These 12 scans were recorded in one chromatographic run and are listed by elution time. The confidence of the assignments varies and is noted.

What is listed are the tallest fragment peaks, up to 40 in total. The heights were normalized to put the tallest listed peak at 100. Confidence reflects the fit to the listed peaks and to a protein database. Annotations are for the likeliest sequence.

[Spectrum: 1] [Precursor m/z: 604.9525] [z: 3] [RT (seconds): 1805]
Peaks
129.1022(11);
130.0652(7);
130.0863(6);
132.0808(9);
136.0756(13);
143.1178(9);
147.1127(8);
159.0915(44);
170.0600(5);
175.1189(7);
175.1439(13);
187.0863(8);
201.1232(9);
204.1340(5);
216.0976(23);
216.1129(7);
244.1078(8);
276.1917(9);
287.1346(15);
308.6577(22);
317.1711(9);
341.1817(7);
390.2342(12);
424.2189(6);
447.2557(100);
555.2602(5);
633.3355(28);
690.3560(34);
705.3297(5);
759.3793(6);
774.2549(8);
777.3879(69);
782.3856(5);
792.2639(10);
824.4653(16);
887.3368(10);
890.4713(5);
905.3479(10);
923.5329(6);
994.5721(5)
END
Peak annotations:
y1 +K 147.1127
y2 +G 204.1340
y4 +GY 424.2189
y5 +M 555.2602
y7 +NL 782.3856
y1-H2O 129.1022
y1-NH3 130.0863
imm Y 136.0756
Proposed sequence: ADC[Carbamidomethyl]TGQVADINLMGYGK
ID confidence: 90%
Other candidates: none close

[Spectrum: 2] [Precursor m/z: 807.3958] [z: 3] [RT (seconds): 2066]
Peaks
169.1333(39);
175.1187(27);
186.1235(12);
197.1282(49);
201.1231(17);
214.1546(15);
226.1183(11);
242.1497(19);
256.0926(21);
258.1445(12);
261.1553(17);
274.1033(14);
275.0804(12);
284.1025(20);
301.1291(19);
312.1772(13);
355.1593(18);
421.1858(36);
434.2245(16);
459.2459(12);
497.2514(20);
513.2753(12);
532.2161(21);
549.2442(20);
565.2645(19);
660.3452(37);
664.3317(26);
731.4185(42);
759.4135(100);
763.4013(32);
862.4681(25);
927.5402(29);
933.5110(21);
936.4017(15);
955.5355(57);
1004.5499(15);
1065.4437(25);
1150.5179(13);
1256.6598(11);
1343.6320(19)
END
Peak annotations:
y2 +NK 261.1553
y3 +C[Carbamidomethyl] 421.1858
y4 +Q 549.2442
y7 +NC[Carbamidomethyl]I 936.4017
y8 +E 1065.4437
b5 513.2753
b6 +F 660.3452
b7 +V 759.4135
b9 +PV 955.5355
y4-NH3 532.2161
a7 731.4185
a9 927.5402
internal PVWN 497.2514
Proposed sequence: RGVEAFVPVWNVENC[Carbamidomethyl]IQC[Carbamidomethyl]NK selected as M+1
ID confidence: 80%
Other candidates: RGVEAFVPVWN[Deamidated]VENC[Carbamidomethyl]IQC[Carbamidomethyl]NK (10%)

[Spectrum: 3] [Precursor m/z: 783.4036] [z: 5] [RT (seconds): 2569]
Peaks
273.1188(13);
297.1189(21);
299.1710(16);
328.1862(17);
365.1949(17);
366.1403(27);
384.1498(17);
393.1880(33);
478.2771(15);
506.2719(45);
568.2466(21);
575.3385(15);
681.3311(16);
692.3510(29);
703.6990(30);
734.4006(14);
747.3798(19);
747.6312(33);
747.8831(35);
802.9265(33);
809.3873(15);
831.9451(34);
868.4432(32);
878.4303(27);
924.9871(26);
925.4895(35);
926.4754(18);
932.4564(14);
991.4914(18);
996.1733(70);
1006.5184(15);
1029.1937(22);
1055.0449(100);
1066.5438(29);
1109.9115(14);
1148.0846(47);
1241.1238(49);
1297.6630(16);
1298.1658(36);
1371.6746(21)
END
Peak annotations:
y5 575.3385
y12^2 734.4006
y13^2 +H 802.9265
y14^2 +M 868.4432
y15^2 +L 924.9871
y16^2 +Y 1006.5184
y17^2 +P 1055.0449
y17^3 703.6990
y18^2 +W 1148.0846
y19^2 +W 1241.1238
y20^2 +L 1297.6630
y24^3 996.1733
y25^3 +V 1029.1937
b4 273.1188
b10 926.4754
b5-NH3 384.1498
b7-H2O 568.2466
b8-H2O 681.3311
b9-H2O 809.3873
internal GQL 299.1710
internal PSAH 393.1880
internal PSAHL 506.2719
internal PSAHLW 692.3510
y15^2 13C 925.4895
y20^2 13C 1298.1658
Proposed sequence: GTGGQGQLQVPSAHLWWPYLMHERPAYLYSLEVK selected as M+1
ID confidence: 90%
Other candidates: none close

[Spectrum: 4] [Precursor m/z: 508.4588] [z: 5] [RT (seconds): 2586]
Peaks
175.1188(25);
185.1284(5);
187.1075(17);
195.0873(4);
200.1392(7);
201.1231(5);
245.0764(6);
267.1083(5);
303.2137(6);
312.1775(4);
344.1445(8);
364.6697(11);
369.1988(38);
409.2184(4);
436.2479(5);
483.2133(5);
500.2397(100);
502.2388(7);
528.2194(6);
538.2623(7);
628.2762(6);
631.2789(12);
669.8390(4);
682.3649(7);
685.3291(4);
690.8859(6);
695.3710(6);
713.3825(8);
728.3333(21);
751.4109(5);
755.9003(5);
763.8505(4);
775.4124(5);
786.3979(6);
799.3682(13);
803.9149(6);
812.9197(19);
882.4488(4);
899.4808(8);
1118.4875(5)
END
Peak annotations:
y1 +R 175.1188
y2 +H 312.1775
y3 +G 369.1988
y4 +M 500.2397
y5 +M 631.2789
y6 +P 728.3333
y6^2 364.6697
y9 +EFN 1118.4875
y10^2 +H 628.2762
b2 +TV 201.1231
y4-NH3 483.2133
internal AI 185.1284
internal GH 195.0873
internal KA 200.1392
internal HE 267.1083
internal HEFN 528.2194
Proposed sequence: TVEQ[Deamidated]IKAIIDGLHEFNPMMGHR selected as M+1
ID confidence: 60%
Other candidates: TVEQIKAIIDGLHEFNPMMGHR selected as M+2 (30%)

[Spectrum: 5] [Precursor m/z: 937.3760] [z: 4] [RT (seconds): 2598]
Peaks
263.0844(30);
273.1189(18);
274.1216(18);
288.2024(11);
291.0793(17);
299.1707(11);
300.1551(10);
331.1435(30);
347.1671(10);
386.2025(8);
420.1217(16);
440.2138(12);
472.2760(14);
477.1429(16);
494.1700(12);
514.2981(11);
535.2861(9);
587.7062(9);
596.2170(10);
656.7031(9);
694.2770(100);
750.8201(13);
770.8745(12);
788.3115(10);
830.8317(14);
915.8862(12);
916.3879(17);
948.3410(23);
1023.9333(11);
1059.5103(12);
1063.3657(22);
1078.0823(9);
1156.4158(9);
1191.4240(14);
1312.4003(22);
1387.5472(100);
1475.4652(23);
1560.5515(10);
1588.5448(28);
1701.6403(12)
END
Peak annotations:
y3 +DGR 347.1671
y7 788.3115
y8 +C[Carbamidomethyl] 948.3410
y9 +D 1063.3657
y10 +Q 1191.4240
y10^2 596.2170
y12 +PV 1387.5472
y12^2 694.2770
y13^2 +I 750.8201
y14^2 +C[Carbamidomethyl] 830.8317
y16^2 +GI 915.8862
b2 +C[Pyro-carbamidomethyl]F 291.0793
b3 +E 420.1217
b4 +G 477.1429
b10 1312.4003
b10^2 656.7031
b11 +Y 1475.4652
b12 +L 1588.5448
b13 +L 1701.6403
y10-NH3^2 587.7062
a2 263.0844
a12 1560.5515
internal SQG 273.1189
internal IC[Carbamidomethyl] 274.1216
internal QGI 299.1707
internal GIC[Carbamidomethyl] 331.1435
internal LSQG 386.2025
internal PVQD 440.2138
internal FEGC[Carbamidomethyl] 494.1700
y16^2 13C 916.3879
Proposed sequence: C[Pyro-carbamidomethyl]FEGC[Carbamidomethyl]EC[Carbamidomethyl]DDRYLLSQGIC[Carbamidomethyl]IPVQDC[Carbamidomethyl]GC[Carbamidomethyl]SHDGR
ID confidence: 70%
Other candidates: none close

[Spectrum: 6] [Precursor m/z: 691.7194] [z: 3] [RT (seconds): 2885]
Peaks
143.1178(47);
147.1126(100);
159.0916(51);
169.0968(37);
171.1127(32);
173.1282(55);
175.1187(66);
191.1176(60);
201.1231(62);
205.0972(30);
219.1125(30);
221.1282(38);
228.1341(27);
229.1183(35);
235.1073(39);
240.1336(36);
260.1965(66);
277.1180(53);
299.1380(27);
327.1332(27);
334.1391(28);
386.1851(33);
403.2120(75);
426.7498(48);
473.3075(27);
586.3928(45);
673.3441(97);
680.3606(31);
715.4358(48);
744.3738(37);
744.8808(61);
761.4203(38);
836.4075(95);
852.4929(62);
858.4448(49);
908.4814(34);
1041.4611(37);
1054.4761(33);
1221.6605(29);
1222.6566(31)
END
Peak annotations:
y1 +K 147.1126
y2 +L 260.1965
y5 +GGV 473.3075
y6 +I 586.3928
y7 +E 715.4358
y8 +H 852.4929
y8^2 426.7498
b7 761.4203
b8 +F 908.4814
b11 +EAL 1221.6605
b13^2 +HE 744.3738
internal IGG 228.1341
b13^2 13C 744.8808
b11 13C 1222.6566
Proposed sequence: K[Methyl]GFDVTVFEALHEIGGVLK
ID confidence: 35%
Other candidates: KGFD[Methyl]VTVFEALHEIGGVLK (5%)

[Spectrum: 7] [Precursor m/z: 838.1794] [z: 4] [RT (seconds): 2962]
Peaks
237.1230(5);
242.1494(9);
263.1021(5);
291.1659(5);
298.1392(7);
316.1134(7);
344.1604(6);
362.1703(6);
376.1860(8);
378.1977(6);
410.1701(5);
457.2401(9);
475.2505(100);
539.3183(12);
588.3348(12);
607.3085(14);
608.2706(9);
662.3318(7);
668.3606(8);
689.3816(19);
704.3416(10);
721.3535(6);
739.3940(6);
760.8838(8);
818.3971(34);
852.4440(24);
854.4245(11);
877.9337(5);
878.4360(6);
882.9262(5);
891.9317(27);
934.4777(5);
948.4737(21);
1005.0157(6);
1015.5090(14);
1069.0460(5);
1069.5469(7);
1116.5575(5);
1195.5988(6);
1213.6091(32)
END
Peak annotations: none made
Proposed sequence: unknown

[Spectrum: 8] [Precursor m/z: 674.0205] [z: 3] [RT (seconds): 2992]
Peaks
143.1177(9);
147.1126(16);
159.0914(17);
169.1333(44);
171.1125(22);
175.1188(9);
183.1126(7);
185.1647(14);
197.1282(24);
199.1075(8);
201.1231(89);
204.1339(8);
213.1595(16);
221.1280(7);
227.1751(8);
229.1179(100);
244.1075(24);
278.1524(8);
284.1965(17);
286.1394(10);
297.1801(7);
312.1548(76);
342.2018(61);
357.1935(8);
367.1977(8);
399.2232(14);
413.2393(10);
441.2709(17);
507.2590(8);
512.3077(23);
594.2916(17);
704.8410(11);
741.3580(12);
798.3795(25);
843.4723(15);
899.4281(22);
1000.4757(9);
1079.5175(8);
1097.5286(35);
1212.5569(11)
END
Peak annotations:
y1 +K 147.1126
y2 +M 278.1524
y4 +TQ 507.2590
y5 +S 594.2916
y6 +F 741.3580
y7 +G 798.3795
y8 +T 899.4281
y9 +T 1000.4757
y10 +P 1097.5286
y11 +D 1212.5569
y13^2 +PV 704.8410
b2 +DL 229.1179
b3 +L 342.2018
b4 +V 441.2709
b5 +A 512.3077
y10-H2O 1079.5175
a2 201.1231
internal VA-CO 143.1177
internal VP-CO 169.1333
internal VA 171.1125
internal LV-CO 185.1647
internal VP 197.1282
internal PT 199.1075
internal LV 213.1595
internal LL 227.1751
internal LVA 284.1965
internal PVD 312.1548
Proposed sequence: DLLVAVPVDPTTGFSTQMK selected as M+1
ID confidence: 99%
Other candidates: none close

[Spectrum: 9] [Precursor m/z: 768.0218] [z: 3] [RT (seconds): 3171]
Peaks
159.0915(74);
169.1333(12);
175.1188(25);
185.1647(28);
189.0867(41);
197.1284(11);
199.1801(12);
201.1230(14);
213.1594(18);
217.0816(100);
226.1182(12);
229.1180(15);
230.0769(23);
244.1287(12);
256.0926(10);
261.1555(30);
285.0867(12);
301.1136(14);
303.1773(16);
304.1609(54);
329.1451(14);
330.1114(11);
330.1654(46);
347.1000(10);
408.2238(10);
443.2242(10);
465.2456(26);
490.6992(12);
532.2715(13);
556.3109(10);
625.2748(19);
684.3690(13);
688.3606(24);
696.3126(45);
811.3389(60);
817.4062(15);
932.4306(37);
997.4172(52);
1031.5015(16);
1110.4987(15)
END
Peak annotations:
y2 +NK 261.1555
y3 +F 408.2238
y4 +G 465.2456
y5 +C[Carbamidomethyl] 625.2748
y6 +A 696.3126
y7 +D 811.3389
y8 +W 997.4172
y9 +L 1110.4987
b2 +SE 217.0816
b3 +I 330.1654
y2-NH3 244.1287
y8-NH3^2 490.6992
a2 189.0867
internal IV-CO 185.1647
internal IV 213.1594
internal ND 230.0769
internal NDA 301.1136
internal VND 329.1451
internal DAC[Carbamidomethyl] 347.1000
imm W 159.0915
Proposed sequence: SEIVDTM[Oxidation]VNDALWDAC[Carbamidomethyl]GFNK selected as M+1
ID confidence: 45%
Other candidates: SELVDTM[Oxidation]VNDALWDAC[Carbamidomethyl]GFNK selected as M+1 (45%)

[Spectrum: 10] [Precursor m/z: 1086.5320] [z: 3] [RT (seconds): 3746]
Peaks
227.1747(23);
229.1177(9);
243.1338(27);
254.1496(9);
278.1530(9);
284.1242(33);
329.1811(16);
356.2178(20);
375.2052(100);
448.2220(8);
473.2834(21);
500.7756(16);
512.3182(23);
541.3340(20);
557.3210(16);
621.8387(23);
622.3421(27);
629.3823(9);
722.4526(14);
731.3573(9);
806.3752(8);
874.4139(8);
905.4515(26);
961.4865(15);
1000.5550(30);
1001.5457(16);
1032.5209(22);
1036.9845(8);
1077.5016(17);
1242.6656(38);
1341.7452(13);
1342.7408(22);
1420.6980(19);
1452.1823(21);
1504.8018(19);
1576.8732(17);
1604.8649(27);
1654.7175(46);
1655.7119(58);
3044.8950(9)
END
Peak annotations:
y2 +MK 278.1530
y3 +P 375.2052
y9 961.4865
y10 +A 1032.5209
b5 541.3340
Proposed sequence: LVSQILESN[Deamidated]GSSSM[Oxidation]ATVC[Carbamidomethyl]AGTLALMDAGVPMK selected as M+2
ID confidence: 45%
Other candidates: LVSQILESNGSSSM[Oxidation]ATVC[Carbamidomethyl]AGTLALMDAGVPMK selected as M+3 (15%)

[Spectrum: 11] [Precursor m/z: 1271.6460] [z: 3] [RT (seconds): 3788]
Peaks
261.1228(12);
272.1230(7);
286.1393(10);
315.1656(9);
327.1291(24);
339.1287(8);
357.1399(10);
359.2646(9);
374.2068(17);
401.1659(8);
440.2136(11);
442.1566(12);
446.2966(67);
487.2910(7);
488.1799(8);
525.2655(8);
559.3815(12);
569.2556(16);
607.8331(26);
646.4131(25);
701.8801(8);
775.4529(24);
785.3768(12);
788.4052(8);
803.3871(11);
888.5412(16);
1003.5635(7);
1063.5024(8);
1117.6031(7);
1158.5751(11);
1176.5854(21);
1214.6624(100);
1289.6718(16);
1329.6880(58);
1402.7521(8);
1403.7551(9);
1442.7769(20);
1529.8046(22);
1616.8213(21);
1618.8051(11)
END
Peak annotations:
y3 +VLK 359.2646
y4 +S 446.2966
y5 +I 559.3815
y6 +S 646.4131
y7 +E 775.4529
y8 +I 888.5412
y9 +D 1003.5635
y10 +N 1117.6031
y11 +P 1214.6624
y11^2 607.8331
y12 +D 1329.6880
y13 +L 1442.7769
y14 +S 1529.8046
y15 +S 1616.8213
b4 315.1656
b9 803.3871
b11 +PY 1063.5024
b12 +I 1176.5854
b13 +L 1289.6718
b14 +I 1402.7521
b6-NH3 525.2655
b9-H2O 785.3768
b12-H2O 1158.5751
internal PY 261.1228
internal SSP 272.1230
internal IDG 286.1393
internal DPN 327.1291
internal PYI 374.2068
internal DGVE 401.1659
internal LDPN 440.2136
internal DPND 442.1566
internal PYIL 487.2910
internal PNDIE 569.2556
b14 13C 1403.7551
Proposed sequence: GVGTLNSSSPYILIDGVESGTM[Oxidation]SSLDPNDIESISVLK selected as M+2
ID confidence: 99%
Other candidates: none close

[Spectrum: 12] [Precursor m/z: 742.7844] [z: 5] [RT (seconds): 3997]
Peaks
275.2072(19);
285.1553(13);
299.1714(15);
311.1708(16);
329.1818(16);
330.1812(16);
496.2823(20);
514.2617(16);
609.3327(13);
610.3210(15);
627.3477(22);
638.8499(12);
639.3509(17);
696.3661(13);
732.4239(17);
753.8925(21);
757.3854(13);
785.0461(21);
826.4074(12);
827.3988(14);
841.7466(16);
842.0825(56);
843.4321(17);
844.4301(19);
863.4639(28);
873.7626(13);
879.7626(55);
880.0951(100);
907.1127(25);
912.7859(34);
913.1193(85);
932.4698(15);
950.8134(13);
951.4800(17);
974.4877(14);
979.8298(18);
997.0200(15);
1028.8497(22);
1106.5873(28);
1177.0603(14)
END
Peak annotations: none made
Proposed sequence: none found

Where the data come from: enzyme=trypsin. Mass spectrometer Q Exactive, fragmentation HCD.